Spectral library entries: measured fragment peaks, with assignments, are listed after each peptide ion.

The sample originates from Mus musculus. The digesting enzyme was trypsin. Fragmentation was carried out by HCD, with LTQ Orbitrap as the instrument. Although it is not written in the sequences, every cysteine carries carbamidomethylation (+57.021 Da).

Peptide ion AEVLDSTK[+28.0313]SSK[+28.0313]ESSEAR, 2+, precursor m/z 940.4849
155.081   90
158.092   74 (y1-NH3)
173.092   293 (a2)
175.119   356 (y1)
178.198   56
201.087   999 (b2)
201.121   62
246.156   632 (y2)
300.155   478 (b3)
328.188   118 (int(VLD))
432.246   62 (int(STK[+28.0313]S))
496.748   58
549.262   336 (y5)
582.814   141 (y10²⁺)
633.337   94 (y11²⁺)
667.854   94 (y12-H2O²⁺)
668.345   73 (y12-NH3²⁺)
676.855   639 (y12²⁺)
677.355   647 (y12²⁺ isotope)
678.310   137 (y6)
681.340   55
734.365   120 (y13²⁺)
782.398   70 (y14-NH3²⁺)
790.907   161 (y14²⁺)
791.412   218 (y14²⁺ isotope)
804.438   57
814.339   58
818.413   112
834.398   77
835.428   117
840.442   169 (y15²⁺)
840.951   228 (y15²⁺ isotope)
844.474   78
854.453   64 (b8-H2O)
873.469   102
910.973   56
921.464   194 (y8)
931.481   150 (p-H2O²⁺)
931.980   291 (p-NH3²⁺)
948.470   59
960.518   81
990.484   68 (y9-H2O)
991.490   68 (y9-H2O isotope)
1008.498   463 (y9)
1041.415   66
1046.539   67 (b10)
1098.790   59
1107.561   85
1164.618   169 (y10)
1266.681   96
1335.686   98 (y12-NH3)
1352.705   198 (y12)
1423.702   58
1449.714   96 (y13-H2O)
1467.723   138 (y13)
1468.725   195 (y13 isotope)
1493.241   59
1505.761   55 (b14)
1512.004   58
1522.125   59
1580.820   131 (y14)
1581.803   111
1607.789   74
1708.877   66
Chance of being right: 0.90

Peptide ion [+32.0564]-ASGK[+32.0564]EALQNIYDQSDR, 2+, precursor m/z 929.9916
136.075   39 (immonium Y)
148.097   146
158.093   77 (y1-NH3)
163.138   65 (a2)
175.119   653 (y1)
191.133   62 (b2)
201.153   42
248.154   234 (b3)
273.118   67 (y2-NH3)
290.146   55 (y2)
305.212   45 (int(SGK[+32.0564]))
331.228   73
356.194   59 (int(LQN))
360.153   62 (y3-NH3)
377.178   77 (y3)
380.311   292 (a4)
408.306   455 (b4)
434.256   55 (int(SGK[+32.0564]E))
470.201   49
482.289   133 (b9²⁺)
487.225   147 (y4-H2O)
488.210   158 (y4-NH3)
493.358   48
505.234   999 (y4)
509.353   244 (a5)
537.348   507 (b5)
580.390   173 (a6)
590.380   42 (b6-H2O)
603.239   60 (y5-NH3)
608.386   579 (b6)
618.372   88
620.263   112 (y5)
693.474   101 (a7)
721.469   266 (b7)
746.442   105
773.444   47
783.324   180 (y6)
834.932   48 (y14²⁺)
849.528   217 (b8)
860.473   203
896.414   144 (y7)
920.989   60 (p-H2O²⁺)
921.483   81 (p-NH3²⁺)
945.572   65
963.571   399 (b9)
973.558   106
993.432   97 (y8-NH3)
1010.454   215 (y8)
1076.656   111 (b10)
1121.484   121 (y9-NH3)
1138.516   212 (y9)
1233.607   41
1251.610   328
1322.632   368 (y11)
1354.726   71
1433.659   46 (y12-H2O)
1451.677   251 (y12)
1452.660   73
1581.759   92
1668.869   74
1737.868   71 (y15-H2O)
1738.838   126
1755.883   629 (y15)
1765.865   47
Chance of being right: 0.90

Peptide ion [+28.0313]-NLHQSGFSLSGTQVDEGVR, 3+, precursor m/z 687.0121
110.071   105 (immonium H)
115.086   217 (a1)
120.081   257 (immonium F)
158.092   106 (y1-NH3)
173.128   129 (int(SL-CO))
175.120   364 (y1)
178.187   108
201.123   88 (int(SL))
228.170   75 (a2)
230.113   110 (int(TQ))
256.167   138 (b2)
266.125   83 (int(HQ))
302.098   128 (int(DEG))
331.208   513 (y3)
333.171   156 (b6²⁺)
334.181   82
356.157   96
363.191   73
392.705   250 (y7-H2O²⁺)
393.223   284 (b3)
407.207   94
410.252   72
411.699   199
413.190   83
417.187   73
420.705   75
441.217   382 (b8-H2O²⁺)
442.237   96 (y4-H2O)
443.228   102 (y4-NH3)
450.223   199 (b8²⁺)
460.251   999 (y4)
476.227   88
521.283   195 (b4)
558.253   105 (y5-NH3)
561.240   148
575.281   720 (y5)
608.313   77 (b5)
626.268   77
647.321   91 (b6-H2O)
665.336   277 (b6)
674.347   801 (y6)
680.319   128
708.319   90
739.355   122
767.369   85
777.336   142
784.408   180 (a7)
785.383   351 (y7-NH3)
795.345   111
802.411   407 (y7)
812.402   267 (b7)
836.369   92
881.428   556 (b8-H2O)
882.420   241 (b8-NH3)
899.435   234 (b8)
903.459   253 (y8)
942.464   154 (y9-H2O)
943.450   121 (y9-NH3)
960.473   604 (y9)
994.489   100
1029.490   251 (y10-H2O)
1047.508   870 (y10)
1048.495   279
1384.072   73
Chance of being right: 0.90

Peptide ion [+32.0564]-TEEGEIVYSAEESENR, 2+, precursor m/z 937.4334
112.075   77
116.100   112
130.086   107
131.069   67
136.074   69 (immonium Y)
148.097   926
175.118   247 (y1)
178.201   73
187.072   91 (int(EG))
217.147   75
235.159   346 (a2)
252.317   67
263.154   366 (b2)
272.135   146 (y2-NH3)
289.162   317 (y2)
298.102   109 (int(EEG-H2O))
300.157   70 (int(GEI))
316.113   68 (int(EEG))
334.678   68
364.199   80 (a3)
366.143   92
374.049   71
392.196   148 (b3)
399.151   72
422.848   70
449.217   178 (b4)
451.182   95 (int(YSAE))
502.200   67
505.239   367 (y4)
529.349   73
544.894   69
550.270   77 (a5)
560.249   262 (b5-H2O)
578.261   999 (b5)
634.283   349 (y5)
641.313   70
673.325   144 (b6-H2O)
691.343   328 (b6)
763.315   159 (y6)
790.420   84 (b7)
834.361   184 (y7)
869.454   79
873.450   589
903.366   79
909.458   74
919.388   70
921.390   327 (y8)
923.981   69
944.358   72
1084.460   850 (y9)
1182.690   69
1183.526   700 (y10)
1231.957   67
1296.606   423 (y11)
1477.245   75
1482.670   306 (y13)
1483.646   120
1593.695   80 (y14-H2O)
1611.706   271 (y14)
1722.750   84 (y15-H2O)
1723.762   128 (y15-H2O isotope)
1740.766   594 (y15)
1741.738   191
1851.236   71
Chance of being right: 0.90